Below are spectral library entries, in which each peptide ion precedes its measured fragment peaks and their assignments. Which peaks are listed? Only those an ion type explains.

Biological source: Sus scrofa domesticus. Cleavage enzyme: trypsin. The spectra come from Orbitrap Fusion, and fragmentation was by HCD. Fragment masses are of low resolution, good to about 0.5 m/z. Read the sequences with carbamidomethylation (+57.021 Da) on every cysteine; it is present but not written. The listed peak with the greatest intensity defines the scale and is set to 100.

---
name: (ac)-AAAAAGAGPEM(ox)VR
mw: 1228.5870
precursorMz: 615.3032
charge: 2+
MZ: [175.0,185.1,228.1,256.1,274.1,327.1,398.2,455.2,583.4,647.4,704.3,775.4,832.4,833.5,903.4,904.4]
relInt: [18,100,11,79,11,61,25,18,15,12,19,11,32,11,35,12]
assignment: ["y1","b2","a3","b3","y2","b4","b5","b6","b8","y5","y6","y7","y8","y8 isotope","y9","y9 isotope"]
Assignment confidence: high